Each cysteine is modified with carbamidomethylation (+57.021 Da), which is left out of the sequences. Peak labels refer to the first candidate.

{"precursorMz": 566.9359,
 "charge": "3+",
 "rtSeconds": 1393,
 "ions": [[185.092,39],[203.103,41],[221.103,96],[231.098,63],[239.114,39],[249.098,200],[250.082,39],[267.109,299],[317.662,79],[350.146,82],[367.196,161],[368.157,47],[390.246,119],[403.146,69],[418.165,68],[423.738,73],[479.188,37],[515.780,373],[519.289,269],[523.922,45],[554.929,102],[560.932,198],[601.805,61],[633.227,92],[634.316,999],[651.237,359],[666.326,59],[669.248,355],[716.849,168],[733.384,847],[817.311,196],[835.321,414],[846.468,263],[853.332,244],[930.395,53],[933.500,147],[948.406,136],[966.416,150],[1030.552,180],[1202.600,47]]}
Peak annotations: [(634.316, "y5"), (733.384, "y6"), (835.321, "b8-H2O"), (515.780, "y9²⁺"), (651.237, "b6-H2O"), (669.248, "b6"), (267.109, "b2"), (519.289, "y4"), (846.468, "y7"), (853.332, "b8"), (560.932, "precursor-H2O³⁺"), (1030.552, "y9"), (716.849, "y13²⁺"), (367.196, "y6²⁺"), (966.416, "b9"), (933.500, "y8"), (948.406, "b9-H2O"), (390.246, "y3"), (350.146, "b3-H2O"), (317.662, "y5²⁺"), (423.738, "y7²⁺"), (403.146, "int TEGD"), (418.165, "b8-H2O²⁺"), (231.098, "int TE"), (601.805, "y11²⁺"), (666.326, "y12²⁺"), (1202.600, "y11"), (368.157, "b3"), (523.922, "y14³⁺"), (203.103, "int TE-CO"), (239.114, "a2"), (185.092, "int PS"), (479.188, "b4-H2O")]
First choice: EHTEGDPSLVDESKR
Confidence in the match: 0.99
Other candidates: n/a
Mods: none; Formula: C69H111N21O29; Monoisotopic mass: 1697.7857 Da; Intensity explained: 89%; Bonds covered: 11 of 14; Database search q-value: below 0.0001; Protein: Putative heat shock protein (CTHT_0042100, G0SAF6); Species: Chaetomium thermophilum; Precursor neutral mass: 1697.786 Da; Order taken from the database: G5-D6, S13-R15

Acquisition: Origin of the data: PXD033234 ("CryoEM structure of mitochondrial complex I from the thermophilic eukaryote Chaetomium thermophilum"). Sample origin: Thermochaetoides thermophila. Experimental condition: material: purified mitochondrial complex I. Digestion of the proteins employed trypsin. Instrument: Orbitrap Fusion Lumos; fragmentation: HCD.